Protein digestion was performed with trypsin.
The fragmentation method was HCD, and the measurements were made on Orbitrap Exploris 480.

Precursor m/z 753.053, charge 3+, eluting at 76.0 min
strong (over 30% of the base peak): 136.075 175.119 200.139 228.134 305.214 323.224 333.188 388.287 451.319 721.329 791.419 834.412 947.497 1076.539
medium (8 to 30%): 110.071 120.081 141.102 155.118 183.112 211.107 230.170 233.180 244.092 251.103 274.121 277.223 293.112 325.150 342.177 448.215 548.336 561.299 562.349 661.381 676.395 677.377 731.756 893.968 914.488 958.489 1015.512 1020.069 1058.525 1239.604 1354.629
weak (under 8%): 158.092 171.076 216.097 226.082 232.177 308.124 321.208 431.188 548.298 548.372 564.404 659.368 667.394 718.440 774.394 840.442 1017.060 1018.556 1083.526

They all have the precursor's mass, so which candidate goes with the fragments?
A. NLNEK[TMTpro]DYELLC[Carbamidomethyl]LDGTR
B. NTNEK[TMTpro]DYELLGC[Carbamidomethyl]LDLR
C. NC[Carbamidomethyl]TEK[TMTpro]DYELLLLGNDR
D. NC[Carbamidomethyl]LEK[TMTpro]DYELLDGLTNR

Select A (NLNEK[TMTpro]DYELLC[Carbamidomethyl]LDGTR).

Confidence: 0.99
Annotation:
200.14,a2+
333.19,y3+
721.33,y6+
834.41,y7+
1076.54,y9+
947.50,y8+
136.08,Imm-Y
305.21,intact tag
175.12,y1+
228.13,b2+
791.42,internal-NEK[TMTpro]D
1239.60,y10+
1354.63,y11+
561.30,y5+
677.38,internal-EK[TMTpro]D
676.40,internal-NEK[TMTpro]
1058.53,y9-H2O+
893.97,y12++
1015.51,y14++
325.15,b3-NH3+
211.11,b2-NH3+
548.34,internal-K[TMTpro]D
244.09,internal-NE
293.11,internal-YE
342.18,b3+
448.22,y4+
274.12,internal-LC[Carbamidomethyl]
562.35,internal-EK[TMTpro]
958.49,y13++
1018.56,b6+
216.10,y4-NH3++
226.08,internal-NE-H2O
158.09,y1-NH3+
840.44,internal-EK[TMTpro]DY
659.37,internal-EK[TMTpro]D-H2O
431.19,y4-NH3+